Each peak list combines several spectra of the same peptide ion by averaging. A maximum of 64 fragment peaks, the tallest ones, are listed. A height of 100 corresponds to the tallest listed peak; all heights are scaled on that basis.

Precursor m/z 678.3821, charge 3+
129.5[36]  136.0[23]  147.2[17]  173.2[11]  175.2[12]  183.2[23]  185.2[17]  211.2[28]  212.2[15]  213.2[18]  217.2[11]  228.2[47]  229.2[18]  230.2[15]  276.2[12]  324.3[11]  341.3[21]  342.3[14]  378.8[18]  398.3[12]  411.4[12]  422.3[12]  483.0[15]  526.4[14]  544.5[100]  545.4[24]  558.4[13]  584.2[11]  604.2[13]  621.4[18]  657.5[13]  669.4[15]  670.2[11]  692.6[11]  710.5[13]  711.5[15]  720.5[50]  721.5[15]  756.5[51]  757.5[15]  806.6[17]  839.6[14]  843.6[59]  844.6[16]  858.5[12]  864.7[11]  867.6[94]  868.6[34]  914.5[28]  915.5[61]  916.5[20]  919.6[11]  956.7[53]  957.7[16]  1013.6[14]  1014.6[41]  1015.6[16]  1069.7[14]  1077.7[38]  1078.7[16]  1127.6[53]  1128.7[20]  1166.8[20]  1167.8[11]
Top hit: KYSEIVFPILSPDPATKK (0.99)
Theoretical neutral mass: 2032.1245 Da; Cleavages seen: 9 of 17; Order not shown by the fragments: K1-I5, P12-D13, P14-K17
Ion assignments:
- y1, 147.2
- y5, 544.5
- y7, 756.5
- y7++, 378.8
- y8, 843.6
- y8++, 422.3
- y9, 956.7
- y10, 1069.7
- y11, 1166.8
- y11++, 584.2
- y12++, 657.5
- b5, 621.4
- b6, 720.5
- b7, 867.6
- b8++, 483.0
- b9, 1077.7
- a7, 839.6
- y5-H2O or y10-H2O++, 526.4
- Y immonium, 136.0
- y5 isotope, 545.4
- b6 isotope, 721.5
- y7 isotope, 757.5
- y8 isotope, 844.6
- b7 isotope, 868.6
- y9 isotope, 957.7
- b9 isotope, 1078.7
- y11 isotope, 1167.8

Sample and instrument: The sample was prepared from Zea mays. Fragmentation type: HCD. Fragment m/z values are accurate only to about 0.5.